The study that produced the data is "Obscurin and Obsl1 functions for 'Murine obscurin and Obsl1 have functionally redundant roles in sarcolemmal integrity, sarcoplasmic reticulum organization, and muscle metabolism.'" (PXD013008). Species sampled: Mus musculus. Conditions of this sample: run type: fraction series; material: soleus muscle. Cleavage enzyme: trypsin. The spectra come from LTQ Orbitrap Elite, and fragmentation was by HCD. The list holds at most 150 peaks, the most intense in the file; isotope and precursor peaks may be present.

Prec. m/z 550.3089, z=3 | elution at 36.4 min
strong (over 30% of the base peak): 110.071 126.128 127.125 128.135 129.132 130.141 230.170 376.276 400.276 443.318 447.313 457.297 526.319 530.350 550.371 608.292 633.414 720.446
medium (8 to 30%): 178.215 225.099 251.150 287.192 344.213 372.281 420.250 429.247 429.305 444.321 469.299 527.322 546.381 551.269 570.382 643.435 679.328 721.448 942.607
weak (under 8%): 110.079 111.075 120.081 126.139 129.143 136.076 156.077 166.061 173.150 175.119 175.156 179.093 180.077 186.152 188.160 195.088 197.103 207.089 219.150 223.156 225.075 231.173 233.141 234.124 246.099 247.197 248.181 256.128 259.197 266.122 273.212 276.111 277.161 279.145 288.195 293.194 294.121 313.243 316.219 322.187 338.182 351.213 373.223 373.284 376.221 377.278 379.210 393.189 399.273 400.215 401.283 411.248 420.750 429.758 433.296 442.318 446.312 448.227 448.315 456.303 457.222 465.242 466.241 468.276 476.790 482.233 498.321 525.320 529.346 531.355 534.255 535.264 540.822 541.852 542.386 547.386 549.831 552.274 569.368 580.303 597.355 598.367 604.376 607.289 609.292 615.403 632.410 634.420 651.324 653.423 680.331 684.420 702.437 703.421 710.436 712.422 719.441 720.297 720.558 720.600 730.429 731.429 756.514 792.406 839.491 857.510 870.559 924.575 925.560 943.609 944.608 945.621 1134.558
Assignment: (tmt)-GLC(triox)GAIHSSVAK(tmt) - 0.85
Chemical formula: C64[13C]8H123N17[15N]2O22S
Calculated mass: 1647.9020 Da
Share of listed intensity explained: 59%
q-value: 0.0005
Protein match: ATP synthase F(1) complex subunit gamma, mitochondrial (Atp5f1c, Q91VR2)
Position in protein: 101-112
Protein's organism: Mus musculus
Residues the ladder does not order: C3-G4
Ion assignments:
110.071 imm(H)
129.132 tag reporter
720.446 y5
400.276 b2
130.141 tag reporter
128.135 tag reporter
126.128 tag reporter
447.313 y2
127.125 tag reporter
608.292 b4
230.170 cleaved tag
633.414 y4
376.276 y1
372.281 a2
287.192 b1
546.381 y3
420.250 y6-H2O 2+
225.099 int HS
679.328 b5
721.448 y5 13C
251.150 int IH
429.305 y2-H2O
857.510 y6
634.420 y4 13C
702.437 y5-H2O
379.210 int GAIH
609.292 b4 13C
207.089 int HS-H2O
448.315 y2 13C
223.156 int IH-CO
401.283 b2 13C
259.197 a1
540.822 y9-H2O 2+
420.750 y6-H2O 2+ 13C
839.491 y6-H2O
615.403 y4-H2O
197.103 int HS-CO
322.187 int AIH
547.386 y3 13C
373.284 a2 13C
111.075 imm(H) 13C
377.278 y1 13C
476.790 y7-H2O 2+
680.331 b5 13C
465.242 b7 2+
792.406 b6
288.195 b1 13C
338.182 int IHS
703.421 y5-NH3
231.173 cleaved tag 13C
129.143 tag reporter